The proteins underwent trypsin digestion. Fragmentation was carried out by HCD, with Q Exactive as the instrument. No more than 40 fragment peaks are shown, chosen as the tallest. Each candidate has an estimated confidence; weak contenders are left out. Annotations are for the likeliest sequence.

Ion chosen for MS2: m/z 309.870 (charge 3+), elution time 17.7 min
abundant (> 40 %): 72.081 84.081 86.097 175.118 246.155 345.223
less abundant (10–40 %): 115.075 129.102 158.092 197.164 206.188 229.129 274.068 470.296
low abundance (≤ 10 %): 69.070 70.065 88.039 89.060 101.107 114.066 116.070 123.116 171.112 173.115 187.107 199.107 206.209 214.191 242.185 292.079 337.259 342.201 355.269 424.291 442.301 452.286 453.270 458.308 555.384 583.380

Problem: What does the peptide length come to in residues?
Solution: A total of 8 residues.

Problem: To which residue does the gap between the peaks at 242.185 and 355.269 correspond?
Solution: The spacing comes out at 113.084. That corresponds to leucine or isoleucine (L/I), residue mass 113.084.

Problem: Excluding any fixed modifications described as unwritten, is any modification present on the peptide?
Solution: No, none.

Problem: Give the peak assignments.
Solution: 86.097 [L/I immonium], 72.081 [V immonium], 246.155 [y2], 84.081 [K-NH3 immonium], 345.223 [y3], 175.118 [y1], 470.296 [b4], 229.129 [y2-NH3], 158.092 [y1-NH3], 355.269 [b3], 583.380 [b5], 88.039 [D immonium], 173.115 [y3^2+], 337.259 [b3-H2O], 555.384 [a5], 342.201 [int LLD], 242.185 [b2], 452.286 [b4-H2O], 171.112 [int VA], 458.308 [y4], 101.107 [a1], 453.270 [b4-NH3], 214.191 [a2], 442.301 [a4]

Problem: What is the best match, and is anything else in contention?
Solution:
  KLLDIVAR, secure

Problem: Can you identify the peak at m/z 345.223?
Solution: m/z 345.223, ion y3, the last 3 residues (VAR), charge 1+.

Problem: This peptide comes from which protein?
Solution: Heat shock protein 75 kDa, mitochondrial (Trap1, Q9CQN1), residues 98 to 105.

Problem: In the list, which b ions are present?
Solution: b2, b3, b4 and b5.

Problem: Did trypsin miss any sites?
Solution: The count is 1, after K1.